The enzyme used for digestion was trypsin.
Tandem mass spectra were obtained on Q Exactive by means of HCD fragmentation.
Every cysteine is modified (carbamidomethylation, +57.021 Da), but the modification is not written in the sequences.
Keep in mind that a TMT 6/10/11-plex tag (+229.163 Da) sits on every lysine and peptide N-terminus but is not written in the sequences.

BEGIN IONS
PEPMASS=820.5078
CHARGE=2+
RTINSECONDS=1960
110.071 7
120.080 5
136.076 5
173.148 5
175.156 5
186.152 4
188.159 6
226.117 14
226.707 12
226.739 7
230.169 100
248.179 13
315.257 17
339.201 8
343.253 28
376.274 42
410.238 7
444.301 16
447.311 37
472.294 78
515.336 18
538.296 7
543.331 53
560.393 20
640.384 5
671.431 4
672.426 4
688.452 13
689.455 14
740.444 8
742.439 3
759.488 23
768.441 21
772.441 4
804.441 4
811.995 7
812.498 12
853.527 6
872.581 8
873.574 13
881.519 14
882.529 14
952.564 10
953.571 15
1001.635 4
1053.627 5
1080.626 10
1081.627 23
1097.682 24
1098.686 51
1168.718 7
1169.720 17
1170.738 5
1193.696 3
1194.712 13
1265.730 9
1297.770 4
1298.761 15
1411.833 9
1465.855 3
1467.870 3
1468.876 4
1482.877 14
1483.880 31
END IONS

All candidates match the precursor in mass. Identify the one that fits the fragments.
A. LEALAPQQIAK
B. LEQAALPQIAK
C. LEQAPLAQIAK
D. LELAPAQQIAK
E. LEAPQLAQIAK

Best fit: E
Count the b and y ions that match: 13 for A, 12 for B, 15 for C, 11 for D and 18 for E.

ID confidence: 99%
Ion assignments:
376.27	y1+
447.31	y2+
560.39	y3+
688.45	y4+
759.49	y5+
872.58	y6+
1097.68	y8+
1168.72	y9+
1297.77	y10+
343.25	b1+
472.29	b2+
543.33	b3+
640.38	b4+
768.44	b5+
881.52	b6+
952.56	b7+
1080.63	b8+
1193.70	b9+
671.43	y4-NH3+
315.26	a1+
444.30	a2+
515.34	a3+
740.44	a5+
853.53	a6+
812.00	p-NH3++
226.12	int(PQ)
339.20	int(PQL)
410.24	int(APQL)
538.30	int(PQLAQ)
230.17	whole tag
812.50	p-NH3++ isotope
882.53	b6+ isotope